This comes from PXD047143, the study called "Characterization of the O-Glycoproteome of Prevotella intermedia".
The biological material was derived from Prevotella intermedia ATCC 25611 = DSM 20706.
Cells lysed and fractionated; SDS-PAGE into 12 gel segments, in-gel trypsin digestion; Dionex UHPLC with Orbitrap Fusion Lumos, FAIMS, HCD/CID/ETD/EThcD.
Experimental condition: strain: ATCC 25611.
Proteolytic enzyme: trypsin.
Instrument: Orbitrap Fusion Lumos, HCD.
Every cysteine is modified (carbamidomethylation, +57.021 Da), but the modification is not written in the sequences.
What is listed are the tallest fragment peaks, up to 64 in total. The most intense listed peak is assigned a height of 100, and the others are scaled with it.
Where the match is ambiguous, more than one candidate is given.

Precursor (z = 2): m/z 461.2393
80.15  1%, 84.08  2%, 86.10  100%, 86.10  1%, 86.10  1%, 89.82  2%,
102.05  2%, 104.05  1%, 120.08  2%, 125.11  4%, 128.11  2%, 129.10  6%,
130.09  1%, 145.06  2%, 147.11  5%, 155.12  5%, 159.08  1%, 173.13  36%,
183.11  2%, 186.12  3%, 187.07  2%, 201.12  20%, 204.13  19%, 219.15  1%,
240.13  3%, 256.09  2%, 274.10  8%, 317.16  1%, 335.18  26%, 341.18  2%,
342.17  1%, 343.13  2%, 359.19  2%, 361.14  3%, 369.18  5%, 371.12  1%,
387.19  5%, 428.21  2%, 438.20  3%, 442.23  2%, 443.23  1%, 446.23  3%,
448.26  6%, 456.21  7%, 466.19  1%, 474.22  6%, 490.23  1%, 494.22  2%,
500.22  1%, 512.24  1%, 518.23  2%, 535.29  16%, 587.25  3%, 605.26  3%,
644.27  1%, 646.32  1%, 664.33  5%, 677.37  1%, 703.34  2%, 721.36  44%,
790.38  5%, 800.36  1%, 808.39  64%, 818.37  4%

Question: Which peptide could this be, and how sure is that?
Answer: {"LSGESLMGK": "very strong"}

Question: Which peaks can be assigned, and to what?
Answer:
m/z 84.08: imm(K-NH3)
m/z 86.10: imm(L/I)
m/z 102.05: imm(E)
m/z 104.05: imm(M)
m/z 129.10: y1-H2O
m/z 130.09: y1-NH3
m/z 145.06: internal-SG
m/z 147.11: y1
m/z 159.08: internal-GE-CO
m/z 173.13: a2
m/z 183.11: b2-H2O
m/z 186.12: y2-H2O
m/z 187.07: internal-GE
m/z 201.12: b2
m/z 204.13: y2
m/z 240.13: b3-H2O
m/z 256.09: internal-SGE-H2O
m/z 274.10: internal-SGE
m/z 317.16: y3-H2O
m/z 335.18: y3
m/z 359.19: a4
m/z 361.14: internal-SGES
m/z 369.18: b4-H2O
m/z 387.19: b4
m/z 446.23: a5
m/z 448.26: y4
m/z 456.21: b5-H2O
m/z 474.22: b5
m/z 535.29: y5
m/z 646.32: y6-H2O
m/z 664.33: y6
m/z 703.34: y7-H2O
m/z 721.36: y7
m/z 790.38: y8-H2O
m/z 808.39: y8

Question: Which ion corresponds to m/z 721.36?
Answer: Identity of m/z 721.36: y7 - the last 7 residues (GESLMGK), charge 1+.

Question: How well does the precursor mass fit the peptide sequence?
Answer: Referenced to the computed m/z of 461.2391, the error is +0.4 ppm.